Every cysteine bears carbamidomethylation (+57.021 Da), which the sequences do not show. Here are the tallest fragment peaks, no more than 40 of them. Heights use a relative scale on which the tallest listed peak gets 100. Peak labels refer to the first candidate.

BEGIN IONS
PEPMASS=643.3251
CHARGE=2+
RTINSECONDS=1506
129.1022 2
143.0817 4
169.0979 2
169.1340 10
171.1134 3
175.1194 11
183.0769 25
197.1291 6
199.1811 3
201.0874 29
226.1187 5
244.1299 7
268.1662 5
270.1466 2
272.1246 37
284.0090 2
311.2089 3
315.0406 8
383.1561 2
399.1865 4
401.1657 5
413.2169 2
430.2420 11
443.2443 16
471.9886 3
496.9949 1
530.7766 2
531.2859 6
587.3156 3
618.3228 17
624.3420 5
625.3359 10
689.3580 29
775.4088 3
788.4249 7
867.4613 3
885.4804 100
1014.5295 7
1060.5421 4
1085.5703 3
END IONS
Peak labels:
* 143.08 = AA internal
* 169.10 = PA internal
* 169.13 = PV-CO internal
* 171.11 = VA internal
* 175.12 = y1
* 183.08 = b2-H2O
* 197.13 = PV internal
* 201.09 = b2
* 244.13 = a3
* 268.17 = PVA internal
* 270.15 = TPA internal
* 272.12 = b3
* 383.16 = b4-H2O
* 401.17 = b4
* 413.22 = y4-NH3
* 430.24 = y4
* 443.24 = y9++
* 531.29 = y5
* 618.32 = y6
* 689.36 = y7
* 788.42 = y8
* 885.48 = y9
* 1014.53 = y10
* 1085.57 = y11
Candidate: [Acetyl]-SAAEPVASTPASR (very high)
Monoisotopic mass: 1284.6310 Da
Matched intensity: 85%
Bonds covered: 9 of 12
Taxon: Homo sapiens

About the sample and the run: The sample originates from Homo sapiens. Cleavage enzyme: trypsin. MS2 fragmentation method: HCD.